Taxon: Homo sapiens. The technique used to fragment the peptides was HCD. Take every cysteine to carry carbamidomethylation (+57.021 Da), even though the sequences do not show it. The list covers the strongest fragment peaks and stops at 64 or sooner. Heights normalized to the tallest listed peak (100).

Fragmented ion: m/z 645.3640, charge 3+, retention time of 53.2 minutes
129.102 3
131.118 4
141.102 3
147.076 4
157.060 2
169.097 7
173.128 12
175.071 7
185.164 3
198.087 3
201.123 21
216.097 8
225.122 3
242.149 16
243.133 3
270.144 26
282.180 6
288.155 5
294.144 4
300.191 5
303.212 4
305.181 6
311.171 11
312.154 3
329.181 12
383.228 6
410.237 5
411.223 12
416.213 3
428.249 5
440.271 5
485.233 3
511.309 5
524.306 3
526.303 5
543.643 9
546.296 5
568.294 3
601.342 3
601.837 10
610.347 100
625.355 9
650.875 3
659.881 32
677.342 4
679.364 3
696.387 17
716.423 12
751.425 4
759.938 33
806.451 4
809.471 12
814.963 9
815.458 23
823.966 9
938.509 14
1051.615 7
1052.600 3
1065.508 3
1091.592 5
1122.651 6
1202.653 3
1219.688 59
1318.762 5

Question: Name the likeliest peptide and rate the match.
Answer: SSIQSIVPALEIANAHRK
How sure: confident, 99%

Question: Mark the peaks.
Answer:
y1-H2O: 129.102
int(PA-CO): 141.102
a2: 147.076
b2-H2O: 157.060
int(PA): 169.097
int(SI-CO): 173.128
b2: 175.071
int(QS-H2O): 198.087
int(SI): 201.123
int(QS): 216.097
int(LE-H2O): 225.122
int(IQ): 242.149
int(LE): 243.133
b3-H2O: 270.144
int(PAL): 282.180
b3: 288.155
int(SIV): 300.191
y2: 303.212
int(SIQ-H2O): 311.171
int(SIQ): 329.181
int(PALE): 411.223
b4: 416.213
int(QSIV): 428.249
y3: 440.271
b5-H2O: 485.233
y4: 511.309
int(PALEI): 524.306
y9^2+: 526.303
y11-H2O^2+: 601.342
y11-NH3^2+: 601.837
y11^2+: 610.347
y5: 625.355
y12-H2O^2+: 650.875
y12^2+: 659.881
y6-NH3: 679.364
y6: 696.387
y13^2+: 716.423
y14-NH3^2+: 751.425
y14^2+: 759.938
y7: 809.471
y15-H2O^2+: 814.963
y15-NH3^2+: 815.458
y15^2+: 823.966
y8: 938.509
y11-NH3: 1202.653
y11: 1219.688
y12: 1318.762

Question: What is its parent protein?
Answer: 60 kDa heat shock protein, mitochondrial (HSPD1, P10809), residues 252 to 269.